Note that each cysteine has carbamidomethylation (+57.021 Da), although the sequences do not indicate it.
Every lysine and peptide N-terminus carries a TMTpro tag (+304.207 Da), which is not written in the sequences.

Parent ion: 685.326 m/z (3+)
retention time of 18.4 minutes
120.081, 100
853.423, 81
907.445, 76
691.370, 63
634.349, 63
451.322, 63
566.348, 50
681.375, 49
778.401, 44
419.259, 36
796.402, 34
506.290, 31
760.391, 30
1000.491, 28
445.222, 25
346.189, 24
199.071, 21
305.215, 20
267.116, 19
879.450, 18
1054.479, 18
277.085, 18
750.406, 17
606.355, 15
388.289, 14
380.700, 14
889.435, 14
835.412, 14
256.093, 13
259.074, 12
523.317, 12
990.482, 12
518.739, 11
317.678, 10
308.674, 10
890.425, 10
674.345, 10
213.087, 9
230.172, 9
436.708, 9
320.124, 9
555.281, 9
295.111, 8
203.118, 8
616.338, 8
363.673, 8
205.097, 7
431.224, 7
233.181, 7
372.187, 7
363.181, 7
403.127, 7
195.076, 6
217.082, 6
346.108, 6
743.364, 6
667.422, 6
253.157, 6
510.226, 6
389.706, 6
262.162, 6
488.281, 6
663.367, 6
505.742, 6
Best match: NSQGSEM[+15.9949]FGDDDK
Estimated probability: 0.99
Modified residues: oxidation on M7
Elemental formula: C72[13C]14H134N18[15N]4O33S
Bonds covered: 12 of 12
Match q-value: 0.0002
Precursor neutral mass: 2052.956 Da
Stretches of unproven order: none
Peak identities: 120.081 = immonium F | 199.071 = int. SE-H2O | 205.097 = int. FG | 217.082 = int. SE | 259.074 = int. EM[+15.9949]-H2O | 267.116 = int. M[+15.9949]F-CO | 277.085 = int. EM[+15.9949] | 295.111 = int. M[+15.9949]F | 305.215 = intact tag | 320.124 = int. FGD | 419.259 = b1 | 451.322 = y1 | 488.281 = b2-H2O | 506.290 = b2 | 566.348 = y2 | 606.355 = a3 | 616.338 = b3-H2O | 634.349 = b3 | 663.367 = y3-H2O | 674.345 = b4-NH3 | 681.375 = y3 | 691.370 = b4 | 750.406 = a5 | 760.391 = b5-H2O | 778.401 = b5 | 796.402 = y4 | 835.412 = y5-H2O | 853.423 = y5 | 879.450 = a6 | 889.435 = b6-H2O | 890.425 = b6-NH3 | 907.445 = b6 | 990.482 = b7-CH4SO | 1000.491 = y6 | 1054.479 = b7

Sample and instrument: Organism of origin: Homo sapiens. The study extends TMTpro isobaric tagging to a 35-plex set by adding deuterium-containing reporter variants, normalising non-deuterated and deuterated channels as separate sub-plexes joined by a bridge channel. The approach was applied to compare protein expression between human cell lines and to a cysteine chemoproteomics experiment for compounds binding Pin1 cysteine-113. Proteins were subjected to digestion with trypsin. Fragmentation mode: HCD.